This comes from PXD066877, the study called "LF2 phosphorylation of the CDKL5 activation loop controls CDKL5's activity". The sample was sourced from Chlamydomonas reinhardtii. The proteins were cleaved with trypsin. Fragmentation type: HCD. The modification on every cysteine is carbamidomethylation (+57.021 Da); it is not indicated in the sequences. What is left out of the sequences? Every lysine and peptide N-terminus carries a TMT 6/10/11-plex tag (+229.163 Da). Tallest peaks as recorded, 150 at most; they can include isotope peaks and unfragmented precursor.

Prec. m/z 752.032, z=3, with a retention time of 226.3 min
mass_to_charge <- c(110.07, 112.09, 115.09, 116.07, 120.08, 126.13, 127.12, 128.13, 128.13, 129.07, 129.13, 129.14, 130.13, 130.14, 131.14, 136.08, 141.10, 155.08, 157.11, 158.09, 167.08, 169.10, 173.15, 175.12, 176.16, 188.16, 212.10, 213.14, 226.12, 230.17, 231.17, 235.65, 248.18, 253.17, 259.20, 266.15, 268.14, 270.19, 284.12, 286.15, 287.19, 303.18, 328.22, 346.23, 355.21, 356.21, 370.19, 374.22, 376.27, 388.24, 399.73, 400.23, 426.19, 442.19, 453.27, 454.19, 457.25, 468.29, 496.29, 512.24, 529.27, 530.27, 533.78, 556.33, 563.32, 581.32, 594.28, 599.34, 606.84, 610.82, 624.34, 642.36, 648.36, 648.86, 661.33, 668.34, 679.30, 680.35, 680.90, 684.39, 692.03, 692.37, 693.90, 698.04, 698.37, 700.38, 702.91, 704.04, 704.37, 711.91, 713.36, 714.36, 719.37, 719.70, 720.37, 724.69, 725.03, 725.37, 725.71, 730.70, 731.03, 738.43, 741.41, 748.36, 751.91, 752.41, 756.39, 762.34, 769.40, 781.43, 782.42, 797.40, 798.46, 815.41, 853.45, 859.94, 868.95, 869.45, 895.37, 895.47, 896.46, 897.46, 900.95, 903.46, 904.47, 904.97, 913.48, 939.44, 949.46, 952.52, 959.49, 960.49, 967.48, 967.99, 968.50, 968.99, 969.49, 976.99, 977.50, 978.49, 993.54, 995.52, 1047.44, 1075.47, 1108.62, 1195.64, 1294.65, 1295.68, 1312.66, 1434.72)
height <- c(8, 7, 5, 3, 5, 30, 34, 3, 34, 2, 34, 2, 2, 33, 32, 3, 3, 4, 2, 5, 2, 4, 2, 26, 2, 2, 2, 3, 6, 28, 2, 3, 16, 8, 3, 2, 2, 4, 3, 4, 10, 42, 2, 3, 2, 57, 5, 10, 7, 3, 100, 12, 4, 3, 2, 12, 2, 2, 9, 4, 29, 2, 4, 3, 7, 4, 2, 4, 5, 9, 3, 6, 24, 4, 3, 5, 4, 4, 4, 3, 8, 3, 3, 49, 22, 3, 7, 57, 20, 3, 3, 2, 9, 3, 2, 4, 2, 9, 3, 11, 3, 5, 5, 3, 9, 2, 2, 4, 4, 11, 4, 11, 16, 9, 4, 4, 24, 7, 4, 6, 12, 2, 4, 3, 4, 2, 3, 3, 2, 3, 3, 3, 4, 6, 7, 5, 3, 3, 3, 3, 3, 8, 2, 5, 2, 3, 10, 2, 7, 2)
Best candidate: GS[Phospho]PQTDM[Oxidation]SLVDLRPEQR
Match probability: 99%
From protein: Uncharacterized protein (CHLRE_11g467561v5, A8JF23) | Species: Chlamydomonas reinhardtii
Peak annotations: 112.09 R-NH3 immonium, 126.13 reporter ion, 127.12 reporter ion, 128.13 reporter ion, 128.13 reporter ion, 129.13 reporter ion, 129.14 reporter ion, 130.13 reporter ion, 130.14 reporter ion, 131.14 reporter ion, 157.11 y1-H2O, 158.09 y1-NH3, 175.12 y1, 226.12 PQ internal, 230.17 tag ion, 231.17 tag ion 13C, 259.20 a1, 270.19 LR internal, 286.15 y2-NH3, 287.19 b1, 303.18 y2, 356.21 b2-H3PO4, 399.73 y6²⁺, 400.23 y6²⁺ 13C, 426.19 a2, 442.19 PQTD internal, 453.27 b3-H3PO4, 454.19 b2, 457.25 y7²⁺, 496.29 LRPE internal, 512.24 y4-NH3, 529.27 y4, 530.27 y4 13C, 563.32 y9²⁺, 581.32 b4-H3PO4, 606.84 y10²⁺, 648.36 y11-CH4SO²⁺, 648.86 y11-CH4SO²⁺ 13C, 668.34 y5-NH3, 679.30 b4, 680.35 y11²⁺, 719.37 precursor-H3PO4³⁺, 719.70 precursor-H3PO4³⁺ 13C, 730.70 precursor-CH4SO³⁺, 731.03 precursor-CH4SO³⁺ 13C, 762.34 b5-H2O, 781.43 y6-NH3, 797.40 b6-H3PO4, 798.46 y6, 868.95 y15-CH4SO²⁺, 869.45 y15-CH4SO²⁺ 13C, 895.37 b6, 895.47 y7-H2O, 896.46 y7-NH3, 897.46 y7-NH3 13C, 900.95 y15²⁺, 913.48 y7, 995.52 y8-NH3, 1108.62 y9-NH3, 1195.64 y10-NH3